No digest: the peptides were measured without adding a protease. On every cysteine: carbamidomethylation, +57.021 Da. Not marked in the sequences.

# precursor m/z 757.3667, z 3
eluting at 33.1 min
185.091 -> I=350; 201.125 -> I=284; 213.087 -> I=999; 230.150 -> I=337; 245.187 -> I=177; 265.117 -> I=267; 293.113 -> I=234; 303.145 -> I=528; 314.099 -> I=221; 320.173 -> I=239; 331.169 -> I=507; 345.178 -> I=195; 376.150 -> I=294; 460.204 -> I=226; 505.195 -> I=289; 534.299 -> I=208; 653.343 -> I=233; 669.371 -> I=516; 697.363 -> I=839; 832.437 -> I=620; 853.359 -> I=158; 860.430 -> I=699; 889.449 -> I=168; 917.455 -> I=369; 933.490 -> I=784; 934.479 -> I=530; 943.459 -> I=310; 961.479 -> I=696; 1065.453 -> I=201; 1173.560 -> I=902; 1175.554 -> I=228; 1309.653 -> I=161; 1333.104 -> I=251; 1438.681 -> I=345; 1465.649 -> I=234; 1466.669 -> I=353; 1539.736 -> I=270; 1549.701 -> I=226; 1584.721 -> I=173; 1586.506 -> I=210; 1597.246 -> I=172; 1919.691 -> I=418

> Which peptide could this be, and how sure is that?
YRLTYYTPDYETKDTDIL
Chance of being right: 0.99

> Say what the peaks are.
m/z 245.187: y2
m/z 303.145: b2-17
m/z 320.173: b2
m/z 345.178: TKD internal
m/z 376.150: PDY internal
m/z 460.204: KDTD internal
m/z 505.195: PDYE internal
m/z 534.299: b4
m/z 669.371: a5
m/z 697.363: b5
m/z 832.437: a6
m/z 860.430: b6
m/z 917.455: y8-17
m/z 933.490: a7
m/z 934.479: y8
m/z 943.459: b7-18
m/z 961.479: b7
m/z 1173.560: b9
m/z 1465.649: b11
m/z 1549.701: b12-17